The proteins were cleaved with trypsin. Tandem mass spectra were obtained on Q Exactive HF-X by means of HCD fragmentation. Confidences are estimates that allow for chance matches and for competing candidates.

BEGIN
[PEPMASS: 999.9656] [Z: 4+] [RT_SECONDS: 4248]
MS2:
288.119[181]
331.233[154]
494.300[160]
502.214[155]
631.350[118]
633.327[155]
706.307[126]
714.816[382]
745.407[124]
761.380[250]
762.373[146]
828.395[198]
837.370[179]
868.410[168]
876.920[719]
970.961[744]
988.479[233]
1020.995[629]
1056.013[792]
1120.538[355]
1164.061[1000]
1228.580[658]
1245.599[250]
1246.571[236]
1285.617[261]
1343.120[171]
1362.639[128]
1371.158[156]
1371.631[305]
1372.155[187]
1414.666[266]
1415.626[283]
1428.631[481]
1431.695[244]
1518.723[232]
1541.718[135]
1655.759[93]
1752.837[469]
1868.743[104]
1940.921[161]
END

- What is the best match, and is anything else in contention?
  {"IFEKDQGSTYSGDLESEAVSTPHSWEEELNHYALK": "99%"}

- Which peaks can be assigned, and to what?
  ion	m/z
internal SEA	288.119
y3	331.233
y4	494.300
y5	631.350
b5	633.327
b13-NH3^2+	706.307
b13^2+	714.816
y6	745.407
b6	761.380
y13^2+	828.395
y14-NH3^2+	868.410
y14^2+	876.920
y16^2+	970.961
b9-H2O	988.479
y18^2+	1056.013
y19^2+	1120.538
y20^2+	1164.061
y21^2+	1228.580
y10	1245.599
b33^3+	1246.571
y24-NH3^2+	1362.639
y24^2+	1371.158
y25^2+	1414.666
b13	1428.631
y11	1431.695
y12	1518.723
b14	1541.718
y13	1655.759
y14	1752.837
y16	1940.921

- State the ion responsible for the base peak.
  The peak at m/z 1164.061 comes from y20^2+, that is, the last 20 residues (SEAVSTPHSWEEELNHYALK), charge 2+.

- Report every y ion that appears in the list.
  y3, y4, y5, y6, y10, y11, y12, y13, y14, y16, y18, y19, y20, y21, y24 and y25.